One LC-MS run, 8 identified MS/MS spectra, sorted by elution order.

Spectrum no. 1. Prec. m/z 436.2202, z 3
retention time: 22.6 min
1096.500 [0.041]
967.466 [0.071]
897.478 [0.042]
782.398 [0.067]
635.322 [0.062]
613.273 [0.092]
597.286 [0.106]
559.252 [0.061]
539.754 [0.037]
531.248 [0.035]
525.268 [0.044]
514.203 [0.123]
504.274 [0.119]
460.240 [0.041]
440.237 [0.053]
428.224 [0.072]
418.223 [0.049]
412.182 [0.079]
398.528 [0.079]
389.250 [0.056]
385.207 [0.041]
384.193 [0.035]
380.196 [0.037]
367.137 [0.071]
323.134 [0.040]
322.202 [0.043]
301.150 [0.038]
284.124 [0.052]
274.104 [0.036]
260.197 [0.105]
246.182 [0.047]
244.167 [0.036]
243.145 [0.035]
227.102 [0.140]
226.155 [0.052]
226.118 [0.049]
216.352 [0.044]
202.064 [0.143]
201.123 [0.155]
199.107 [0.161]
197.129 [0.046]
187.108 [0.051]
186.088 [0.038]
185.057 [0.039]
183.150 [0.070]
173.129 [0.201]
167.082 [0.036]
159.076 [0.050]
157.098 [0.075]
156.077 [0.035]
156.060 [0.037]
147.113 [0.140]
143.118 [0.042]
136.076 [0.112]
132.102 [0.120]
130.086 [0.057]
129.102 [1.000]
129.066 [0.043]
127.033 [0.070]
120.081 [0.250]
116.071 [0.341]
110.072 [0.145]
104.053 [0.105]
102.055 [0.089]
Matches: {"IPEGQFMDNKK": "confident"}
Bonds covered: 8 of 10
Fragment assignments: 102.055: Imm-E, 104.053: Imm-M, 120.081: Imm-F, 129.102: y1-18, 130.086: y1-17, 147.113: y1, 183.150: a2, 284.124: internal PEG, 389.250: y3, 398.528: y10^3+, 412.182: internal PEGQ, 504.274: y4, 525.268: b5, 539.754: y9-18^2+, 559.252: internal PEGQF, 597.286: y10^2+, 635.322: y5, 782.398: y6, 967.466: y8, 1096.500: y9

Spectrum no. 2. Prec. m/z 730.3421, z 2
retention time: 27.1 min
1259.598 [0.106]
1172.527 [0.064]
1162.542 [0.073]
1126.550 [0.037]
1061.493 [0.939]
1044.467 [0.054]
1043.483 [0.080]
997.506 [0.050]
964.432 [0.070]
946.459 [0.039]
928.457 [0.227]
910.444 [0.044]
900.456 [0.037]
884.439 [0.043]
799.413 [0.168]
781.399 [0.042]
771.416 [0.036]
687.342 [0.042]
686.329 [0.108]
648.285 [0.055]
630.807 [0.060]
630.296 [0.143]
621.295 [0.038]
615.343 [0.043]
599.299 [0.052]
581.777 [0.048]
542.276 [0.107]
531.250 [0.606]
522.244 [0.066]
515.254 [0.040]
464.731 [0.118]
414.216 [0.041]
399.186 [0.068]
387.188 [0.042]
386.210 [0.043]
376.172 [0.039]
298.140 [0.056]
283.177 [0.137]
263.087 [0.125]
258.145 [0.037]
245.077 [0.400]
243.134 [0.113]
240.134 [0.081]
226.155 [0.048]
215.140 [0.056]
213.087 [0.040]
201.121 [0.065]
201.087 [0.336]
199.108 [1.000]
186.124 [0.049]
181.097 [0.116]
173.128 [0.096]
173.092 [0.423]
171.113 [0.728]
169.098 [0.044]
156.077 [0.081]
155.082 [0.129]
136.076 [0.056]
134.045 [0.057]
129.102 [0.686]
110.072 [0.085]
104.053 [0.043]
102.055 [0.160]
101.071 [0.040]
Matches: {"AEPTPGKMQGSLED": "confident"}
Bonds covered: 8 of 13
Fragment assignments: 101.071: Imm-Q, 102.055: Imm-E, 104.053: Imm-M, 134.045: y1, 155.082: internal PG, 171.113: internal PT-28, 173.092: a2, 173.128: internal SL-28, 181.097: internal PT-18, 186.124: internal GK, 199.108: internal PT, 201.087: b2, 201.121: internal SL, 215.140: internal LE-28, 240.134: internal GSL-18, 243.134: internal LE, 245.077: y2-18, 258.145: internal GSL, 263.087: y2, 283.177: internal PGK, 298.140: b3, 376.172: y3, 387.188: internal GSLE, 399.186: b4, 414.216: internal PGKM, 522.244: y10-18^2+, 531.250: y10^2+, 542.276: internal PGKMQ, 581.777: y11^2+, 599.299: b12^2+, 621.295: y12-18^2+, 630.296: y12^2+, 648.285: y6, 964.432: y9, 1043.483: y10-18, 1044.467: y10-17, 1061.493: y10, 1162.542: y11, 1259.598: y12

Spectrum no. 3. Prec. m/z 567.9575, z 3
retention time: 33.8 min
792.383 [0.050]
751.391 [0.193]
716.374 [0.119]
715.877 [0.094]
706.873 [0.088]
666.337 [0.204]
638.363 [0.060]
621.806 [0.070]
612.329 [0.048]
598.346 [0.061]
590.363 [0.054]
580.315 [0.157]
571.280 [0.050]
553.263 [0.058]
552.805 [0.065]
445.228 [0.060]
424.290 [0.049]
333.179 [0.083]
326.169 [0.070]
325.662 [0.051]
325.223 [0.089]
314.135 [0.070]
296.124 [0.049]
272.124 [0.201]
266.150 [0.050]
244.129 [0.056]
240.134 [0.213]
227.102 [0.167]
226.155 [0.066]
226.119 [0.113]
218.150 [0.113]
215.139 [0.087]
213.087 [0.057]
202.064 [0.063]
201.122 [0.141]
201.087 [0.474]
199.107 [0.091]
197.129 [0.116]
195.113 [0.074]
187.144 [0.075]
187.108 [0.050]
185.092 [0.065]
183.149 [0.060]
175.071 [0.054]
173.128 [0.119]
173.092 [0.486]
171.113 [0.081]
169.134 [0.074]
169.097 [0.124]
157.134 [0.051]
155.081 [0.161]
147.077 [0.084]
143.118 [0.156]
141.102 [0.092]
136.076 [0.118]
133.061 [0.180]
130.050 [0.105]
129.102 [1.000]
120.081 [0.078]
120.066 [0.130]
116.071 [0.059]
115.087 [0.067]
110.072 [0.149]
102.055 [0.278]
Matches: {"AEAVGDWRKNIEDKA": "probable"}
Bonds covered: 6 of 14
Fragment assignments: 102.055: Imm-E, 173.092: a2, 201.087: b2, 201.122: y2-17, 218.150: y2, 244.129: a3, 272.124: b3, 333.179: y3, 580.315: y9^2+, 666.337: y11^2+, 706.873: y12-18^2+, 715.877: y12^2+, 716.374: y12^2+ iso1, 751.391: y13^2+

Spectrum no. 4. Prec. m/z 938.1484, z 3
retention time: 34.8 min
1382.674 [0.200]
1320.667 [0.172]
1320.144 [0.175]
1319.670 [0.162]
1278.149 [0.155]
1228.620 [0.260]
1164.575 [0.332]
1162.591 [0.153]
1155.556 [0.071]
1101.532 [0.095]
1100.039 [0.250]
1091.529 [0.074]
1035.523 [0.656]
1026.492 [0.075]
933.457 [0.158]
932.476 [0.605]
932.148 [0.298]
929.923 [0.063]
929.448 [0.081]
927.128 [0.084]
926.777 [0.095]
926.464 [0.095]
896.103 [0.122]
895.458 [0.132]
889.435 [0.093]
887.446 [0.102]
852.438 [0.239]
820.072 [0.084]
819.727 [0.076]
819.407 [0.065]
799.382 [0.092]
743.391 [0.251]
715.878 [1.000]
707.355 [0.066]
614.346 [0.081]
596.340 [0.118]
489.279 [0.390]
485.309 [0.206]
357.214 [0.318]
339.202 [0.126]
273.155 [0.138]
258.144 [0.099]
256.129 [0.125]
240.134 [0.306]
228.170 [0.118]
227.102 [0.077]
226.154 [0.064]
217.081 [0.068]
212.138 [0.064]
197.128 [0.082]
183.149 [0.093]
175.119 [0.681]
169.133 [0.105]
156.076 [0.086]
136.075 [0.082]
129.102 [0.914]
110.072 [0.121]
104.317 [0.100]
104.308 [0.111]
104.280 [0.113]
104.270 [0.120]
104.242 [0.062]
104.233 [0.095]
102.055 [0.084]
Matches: {"KEVKEEPAEAVGDWRKNIEDKADR": "probable"}
Bonds covered: 8 of 23
Fragment assignments: 102.055: Imm-E, 175.119: y1, 227.102: internal EP, 228.170: internal VK, 240.134: b2-18, 258.144: b2, 339.202: b3-18, 357.214: b3, 485.309: b4, 489.279: y4, 596.340: b5-18, 614.346: b5, 707.355: y11-17^2+, 715.878: y11^2+, 743.391: b6, 819.407: y21^3+, 852.438: y22^3+, 932.148: prec-18^3+, 932.476: prec-17^3+, 1035.523: y18^2+, 1091.529: y19-17^2+, 1100.039: y19^2+, 1155.556: y20-18^2+, 1162.591: b20^2+, 1164.575: y20^2+, 1228.620: y21^2+, 1278.149: y22^2+, 1319.670: b23^2+, 1382.674: b13

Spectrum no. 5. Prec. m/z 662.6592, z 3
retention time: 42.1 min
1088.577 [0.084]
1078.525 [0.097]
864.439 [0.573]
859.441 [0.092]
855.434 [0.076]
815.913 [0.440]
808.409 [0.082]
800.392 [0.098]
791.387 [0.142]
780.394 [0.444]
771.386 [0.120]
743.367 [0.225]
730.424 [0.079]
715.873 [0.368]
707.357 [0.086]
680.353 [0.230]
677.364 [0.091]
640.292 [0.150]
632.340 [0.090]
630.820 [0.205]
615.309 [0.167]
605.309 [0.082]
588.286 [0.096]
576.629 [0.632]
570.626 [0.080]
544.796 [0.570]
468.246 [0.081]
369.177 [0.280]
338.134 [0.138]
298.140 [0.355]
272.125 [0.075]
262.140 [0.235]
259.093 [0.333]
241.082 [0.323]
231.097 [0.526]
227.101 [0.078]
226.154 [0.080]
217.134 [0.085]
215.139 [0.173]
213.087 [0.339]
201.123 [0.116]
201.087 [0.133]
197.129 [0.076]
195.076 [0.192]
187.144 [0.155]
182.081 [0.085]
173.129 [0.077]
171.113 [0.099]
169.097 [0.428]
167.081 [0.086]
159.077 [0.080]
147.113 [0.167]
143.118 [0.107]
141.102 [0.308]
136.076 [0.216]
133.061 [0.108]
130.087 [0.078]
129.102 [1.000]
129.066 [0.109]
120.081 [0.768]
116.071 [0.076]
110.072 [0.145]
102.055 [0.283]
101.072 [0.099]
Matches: {"EEPAEAVGDWRKNIEDK": "confident"}
Bonds covered: 9 of 16
Fragment assignments: 102.055: a1, 129.102: y1-18, 130.087: y1-17, 147.113: y1, 231.097: a2, 241.082: b2-18, 259.093: b2, 262.140: y2, 272.125: internal AEA, 298.140: internal EPA, 338.134: b3-18, 369.177: internal PAEA, 468.246: internal PAEAV, 544.796: y8^2+, 576.629: y15^3+, 630.820: y10^2+, 680.353: y11^2+, 707.357: y12-17^2+, 715.873: y12^2+, 771.386: y13-18^2+, 780.394: y13^2+, 815.913: y14^2+, 855.434: y15-18^2+, 864.439: y15^2+, 1088.577: y8

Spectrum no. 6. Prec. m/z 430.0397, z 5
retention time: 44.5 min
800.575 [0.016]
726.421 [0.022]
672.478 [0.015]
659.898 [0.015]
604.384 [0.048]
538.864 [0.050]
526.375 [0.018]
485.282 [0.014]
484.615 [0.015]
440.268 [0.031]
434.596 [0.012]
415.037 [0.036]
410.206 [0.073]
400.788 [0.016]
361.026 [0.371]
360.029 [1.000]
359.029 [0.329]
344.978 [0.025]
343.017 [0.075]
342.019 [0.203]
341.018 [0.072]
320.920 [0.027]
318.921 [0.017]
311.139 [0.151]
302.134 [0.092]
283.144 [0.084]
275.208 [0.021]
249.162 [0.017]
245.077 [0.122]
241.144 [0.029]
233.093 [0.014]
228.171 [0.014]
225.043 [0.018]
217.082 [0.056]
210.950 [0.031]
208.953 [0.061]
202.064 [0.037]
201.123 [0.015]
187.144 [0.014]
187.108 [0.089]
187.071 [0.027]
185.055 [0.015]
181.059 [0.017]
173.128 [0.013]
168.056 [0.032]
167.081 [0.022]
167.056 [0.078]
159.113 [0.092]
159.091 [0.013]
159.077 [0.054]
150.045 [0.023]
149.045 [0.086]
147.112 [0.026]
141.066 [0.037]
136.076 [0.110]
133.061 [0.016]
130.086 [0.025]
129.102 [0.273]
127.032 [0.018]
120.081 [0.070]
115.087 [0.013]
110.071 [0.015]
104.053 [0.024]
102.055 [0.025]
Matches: {"YFVVDADEMYLKGKLVKK": "confident"}
Bonds covered: 9 of 17
Fragment assignments: 102.055: Imm-E, 104.053: Imm-M, 120.081: Imm-F, 129.102: y1-18, 130.086: y1-17, 136.076: Imm-Y, 147.112: y1, 275.208: y2, 283.144: a2, 311.139: b2, 400.788: y7^2+, 410.206: b3, 484.615: y12^3+, 538.864: y9^2+, 604.384: y10^2+, 659.898: y11-18^2+, 672.478: y6, 726.421: y12^2+, 800.575: y7

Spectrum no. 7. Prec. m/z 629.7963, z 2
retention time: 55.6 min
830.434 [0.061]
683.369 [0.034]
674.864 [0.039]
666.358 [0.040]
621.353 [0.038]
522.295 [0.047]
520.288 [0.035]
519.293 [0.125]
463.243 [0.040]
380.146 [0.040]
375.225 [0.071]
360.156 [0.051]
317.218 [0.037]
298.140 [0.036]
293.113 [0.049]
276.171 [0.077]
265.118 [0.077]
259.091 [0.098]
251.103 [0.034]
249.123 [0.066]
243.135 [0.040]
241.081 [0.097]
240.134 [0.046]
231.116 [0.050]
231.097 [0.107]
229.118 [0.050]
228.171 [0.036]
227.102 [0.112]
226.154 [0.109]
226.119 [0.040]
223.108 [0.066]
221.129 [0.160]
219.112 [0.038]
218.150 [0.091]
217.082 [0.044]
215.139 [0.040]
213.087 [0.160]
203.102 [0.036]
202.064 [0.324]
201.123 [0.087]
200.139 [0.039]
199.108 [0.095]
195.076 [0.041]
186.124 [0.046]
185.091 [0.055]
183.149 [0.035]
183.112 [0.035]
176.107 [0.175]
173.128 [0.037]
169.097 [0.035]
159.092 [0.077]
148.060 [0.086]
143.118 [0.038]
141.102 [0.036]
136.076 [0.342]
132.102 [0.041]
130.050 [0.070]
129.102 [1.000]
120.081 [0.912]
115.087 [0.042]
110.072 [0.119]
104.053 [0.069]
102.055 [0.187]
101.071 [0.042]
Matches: {"EESYEVFKDL": "confident"}
Bonds covered: 5 of 9
Fragment assignments: 102.055: a1, 120.081: Imm-F, 132.102: y1, 136.076: Imm-Y, 229.118: y2-18, 231.097: a2, 241.081: b2-18, 259.091: b2, 375.225: y3, 380.146: internal ESY, 522.295: y4, 621.353: y5

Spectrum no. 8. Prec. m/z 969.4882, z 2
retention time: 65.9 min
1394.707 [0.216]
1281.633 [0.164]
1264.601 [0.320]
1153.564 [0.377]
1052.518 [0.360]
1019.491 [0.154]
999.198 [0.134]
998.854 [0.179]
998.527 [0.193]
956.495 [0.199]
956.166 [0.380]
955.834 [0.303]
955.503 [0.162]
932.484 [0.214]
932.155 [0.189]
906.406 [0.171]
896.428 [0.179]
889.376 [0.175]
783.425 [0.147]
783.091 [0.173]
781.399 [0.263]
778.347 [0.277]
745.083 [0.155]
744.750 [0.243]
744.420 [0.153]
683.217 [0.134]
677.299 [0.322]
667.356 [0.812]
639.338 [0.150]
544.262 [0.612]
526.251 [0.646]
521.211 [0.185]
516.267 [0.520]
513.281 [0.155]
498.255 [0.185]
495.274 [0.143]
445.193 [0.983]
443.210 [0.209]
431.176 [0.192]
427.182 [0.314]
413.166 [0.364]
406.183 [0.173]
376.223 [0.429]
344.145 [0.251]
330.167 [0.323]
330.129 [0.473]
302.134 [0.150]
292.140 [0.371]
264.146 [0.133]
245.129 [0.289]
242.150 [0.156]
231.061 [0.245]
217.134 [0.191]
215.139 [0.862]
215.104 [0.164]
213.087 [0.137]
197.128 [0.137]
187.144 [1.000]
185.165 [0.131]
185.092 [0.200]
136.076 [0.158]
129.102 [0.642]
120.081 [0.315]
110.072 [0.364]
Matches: {"TLDDVIQTGVDNPGHPFI": "confident"}
Bonds covered: 13 of 17
Fragment assignments: 110.072: Imm-H, 120.081: Imm-F, 187.144: a2, 197.128: b2-18, 215.104: internal DV, 215.139: b2, 217.134: internal PF-28, 231.061: internal DD, 242.150: internal IQ, 245.129: internal PF, 292.140: internal PGH, 330.129: internal DDV, 330.167: b3, 344.145: internal LDD, 376.223: y3, 406.183: internal NPGH, 427.182: b4-18, 445.193: b4, 495.274: y4-18, 498.255: y9^2+, 513.281: y4, 516.267: a5, 526.251: b5-18, 544.262: b5, 639.338: b6-18, 667.356: y6, 781.399: y7, 896.428: y8, 1052.518: y10, 1153.564: y11, 1264.601: y12-17, 1281.633: y12, 1394.707: y13

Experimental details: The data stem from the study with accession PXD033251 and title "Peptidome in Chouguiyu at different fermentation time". The sample originates from Siniperca chuatsi. The study profiles the peptidome of Chouguiyu, a traditional fermented mandarin fish, after 0, 4 and 8 days of fermentation, with three samples per time point. It aims to identify ACE inhibitory peptides, their precursor proteins, and the microbes whose proteases may form them. Fish homogenised in 0.01 M HCl, ethanol precipitation of protein, desalting, lyophilisation, Oasis HLB and MCX cleanup; Easy-nLC 1200 C18 90 min gradient, Q Exactive HF-X positive mode, m/z 350-1500, data-dependent top-20 MS/MS. Conditions of this sample: material: fermented fish (Chouguiyu); treatment: spontaneous fermentation; time: 8 days fermentation; extract: peptide extract (0.01 M HCl, ethanol deproteinised). The analysis was done without digesting the sample with a protease. Fragmented using HCD.